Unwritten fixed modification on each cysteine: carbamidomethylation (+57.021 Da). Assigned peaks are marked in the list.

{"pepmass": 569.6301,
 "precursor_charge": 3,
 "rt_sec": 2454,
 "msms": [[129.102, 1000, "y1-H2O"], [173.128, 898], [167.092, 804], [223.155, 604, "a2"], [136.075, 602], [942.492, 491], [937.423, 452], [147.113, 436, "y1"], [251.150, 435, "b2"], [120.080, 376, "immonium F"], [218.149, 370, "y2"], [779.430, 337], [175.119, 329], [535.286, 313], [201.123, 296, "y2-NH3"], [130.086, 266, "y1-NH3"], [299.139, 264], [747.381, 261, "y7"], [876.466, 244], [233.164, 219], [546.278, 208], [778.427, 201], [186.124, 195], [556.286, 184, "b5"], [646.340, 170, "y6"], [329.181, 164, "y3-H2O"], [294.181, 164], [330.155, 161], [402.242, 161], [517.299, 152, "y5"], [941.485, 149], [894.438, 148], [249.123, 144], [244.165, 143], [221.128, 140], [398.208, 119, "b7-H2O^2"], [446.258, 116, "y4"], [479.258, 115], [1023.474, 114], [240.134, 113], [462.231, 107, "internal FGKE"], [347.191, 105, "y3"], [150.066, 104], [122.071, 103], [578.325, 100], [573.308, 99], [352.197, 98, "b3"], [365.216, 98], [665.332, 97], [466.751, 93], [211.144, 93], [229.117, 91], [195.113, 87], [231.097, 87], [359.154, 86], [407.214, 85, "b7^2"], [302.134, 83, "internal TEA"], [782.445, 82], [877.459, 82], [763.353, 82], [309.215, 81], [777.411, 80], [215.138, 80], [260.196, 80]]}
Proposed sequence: HLTFGKEFTEAVEAK
Match probability: 0.99
Mods: none
Calculated monoisotopic mass: 1705.8675 Da
Error: +0.5 ppm
Matched intensity: 38%
Backbone bonds with an ion: 11 of 14
Taxon: Homo sapiens
Order not shown by the fragments: H1-L2, F4-G5, K6-E7

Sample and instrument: This one is from Homo sapiens. Experimental condition: clinical group: histologically normal; time: fetal; material: liver; extract: basic reversed-phase peptide fractionation; method: basic reversed-phase fractionation, LTQ Orbitrap Elite; fraction: 15. Spectra were acquired by HCD fragmentation.